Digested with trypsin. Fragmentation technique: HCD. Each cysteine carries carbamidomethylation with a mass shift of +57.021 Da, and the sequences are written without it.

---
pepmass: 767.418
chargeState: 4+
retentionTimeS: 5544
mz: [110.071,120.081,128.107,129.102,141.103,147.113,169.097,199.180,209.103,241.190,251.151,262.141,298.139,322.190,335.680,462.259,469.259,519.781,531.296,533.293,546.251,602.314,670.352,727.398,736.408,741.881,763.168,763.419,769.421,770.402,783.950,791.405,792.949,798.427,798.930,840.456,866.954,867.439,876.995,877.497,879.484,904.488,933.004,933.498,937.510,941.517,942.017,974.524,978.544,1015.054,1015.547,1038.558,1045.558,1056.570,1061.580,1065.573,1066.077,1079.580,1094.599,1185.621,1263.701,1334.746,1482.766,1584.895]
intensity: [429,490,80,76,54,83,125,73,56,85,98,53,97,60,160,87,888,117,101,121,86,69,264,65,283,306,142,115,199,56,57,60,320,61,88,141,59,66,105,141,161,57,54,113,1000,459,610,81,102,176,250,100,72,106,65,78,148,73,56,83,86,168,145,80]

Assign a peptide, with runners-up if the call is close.
(+42.01)-LLSHCLLVTLAAHLPAEFTPAVHASLDK
Match probability: 99%

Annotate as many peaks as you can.
110.071	immonium H
120.081	immonium F
128.107	a1+
129.102	y1-H2O+
141.103	internal PA-CO
147.113	y1+
169.097	internal PA
209.103	internal AH
241.190	a2+
251.151	internal HL
262.141	y2+
298.139	internal PAE
322.190	internal AHL
335.680	y6++
462.259	y4+
469.259	y9++
519.781	y10++
531.296	b9-H2O++
533.293	y5+
670.352	y6+
727.398	b13-H2O++
736.408	b13++
741.881	y14++
763.168	p-NH3++++
763.419	p-NH3++++ isotope
769.421	y7+
783.950	b14-H2O++
792.949	b14++
798.427	y15++
798.930	y15++ isotope
840.456	y8+
866.954	y16++
876.995	b16++
877.497	b16++ isotope
879.484	b7+
904.488	y25+++
933.498	y26+++
937.510	y9+
941.517	b17++
942.017	b17++ isotope
978.544	b8+
1015.054	b18++
1015.547	b18++ isotope
1038.558	y10+
1056.570	b19-H2O++
1061.580	b9-H2O+
1065.573	b19++
1066.077	b19++ isotope
1079.580	b9+
1094.599	y21++
1185.621	y11+
1263.701	b11+
1334.746	b12+
1482.766	y14+
1584.895	b14+

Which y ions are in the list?
y1, y2, y4, y5, y6, y7, y8, y9, y10, y11, y14, y15, y16, y21, y25 and y26.

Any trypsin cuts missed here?
There are none.